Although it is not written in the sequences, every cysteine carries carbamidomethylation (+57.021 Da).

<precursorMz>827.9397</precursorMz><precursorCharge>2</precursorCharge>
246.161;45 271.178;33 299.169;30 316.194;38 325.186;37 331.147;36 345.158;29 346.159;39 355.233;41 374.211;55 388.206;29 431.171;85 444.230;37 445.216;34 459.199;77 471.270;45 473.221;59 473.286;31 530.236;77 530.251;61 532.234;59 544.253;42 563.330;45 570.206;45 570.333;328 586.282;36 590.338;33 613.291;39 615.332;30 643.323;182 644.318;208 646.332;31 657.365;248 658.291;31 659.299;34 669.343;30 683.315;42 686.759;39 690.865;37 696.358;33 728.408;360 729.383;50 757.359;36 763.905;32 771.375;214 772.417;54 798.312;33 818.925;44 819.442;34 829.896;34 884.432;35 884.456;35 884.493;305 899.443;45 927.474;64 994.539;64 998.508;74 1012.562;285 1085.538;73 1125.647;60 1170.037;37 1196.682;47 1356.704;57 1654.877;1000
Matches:
1. AGAVCAIQGVASPVGAAR: confident, 99%
Modified residues: only the fixed ones; Calculated mass: 1653.8621 Da; Backbone bonds with an ion: 12 of 17; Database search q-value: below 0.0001; Source protein: Isoaspartyl peptidase (CCNA_00612, A0A0H3C7D4); Location: 91-108; Organism: Caulobacter vibrioides; Neutral mass: 1653.865 Da
Fragment ions: 1654.877 (parent), 728.408 (y8), 570.333 (y6), 884.493 (y10), 1012.562 (y11), 657.365 (y7), 771.375 (b8), 643.323 (b7), 459.199 (b5), 530.236 (b6), 998.508 (b11), 1085.538 (b12), 994.539 (y11-18), 927.474 (b10), 1125.647 (y12), 473.221 (internal CAIQ), 1356.704 (y14), 374.211 (y4), 1196.682 (y13), 246.161 (y2), 563.330 (y12^2+), 818.925 (parent-18^2+), 325.186 (internal PVGA), 444.230 (internal VCAI), 271.178 (a4), 590.338 (y13-17^2+), 763.905 (y16^2+), 473.286 (y5), 299.169 (b4), 615.332 (a7), 345.158 (internal CAI)

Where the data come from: Source species: Caulobacter vibrioides NA1000. Sample details: strain: NA1000; medium: PYE. For digestion, trypsin was used. Run on timsTOF Pro.